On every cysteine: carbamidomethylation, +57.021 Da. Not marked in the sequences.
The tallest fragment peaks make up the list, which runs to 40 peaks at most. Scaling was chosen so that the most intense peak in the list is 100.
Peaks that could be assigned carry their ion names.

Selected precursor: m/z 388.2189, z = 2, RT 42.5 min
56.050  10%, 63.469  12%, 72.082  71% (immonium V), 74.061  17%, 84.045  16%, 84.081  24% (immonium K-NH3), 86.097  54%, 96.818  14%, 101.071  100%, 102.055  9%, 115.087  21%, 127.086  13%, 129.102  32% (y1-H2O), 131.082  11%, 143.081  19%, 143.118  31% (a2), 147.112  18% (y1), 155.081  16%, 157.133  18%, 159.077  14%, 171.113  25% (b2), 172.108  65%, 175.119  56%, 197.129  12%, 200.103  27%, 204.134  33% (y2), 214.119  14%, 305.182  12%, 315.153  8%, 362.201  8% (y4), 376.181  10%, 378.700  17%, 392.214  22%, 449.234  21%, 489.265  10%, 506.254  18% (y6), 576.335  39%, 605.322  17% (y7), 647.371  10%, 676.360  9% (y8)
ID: VAVSGASGK, 0.99
Modifications: none
Elemental formula: C32H58N10O12
Mass error: -0.4 ppm
Matched intensity: 30%
Order taken from the database: S4-G5, A6-S7

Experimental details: Conditions of this sample: organism: Synechococcus; treatment: cyanophage infection. The proteins were cleaved with trypsin. Data were collected with HCD fragmentation on Q Exactive.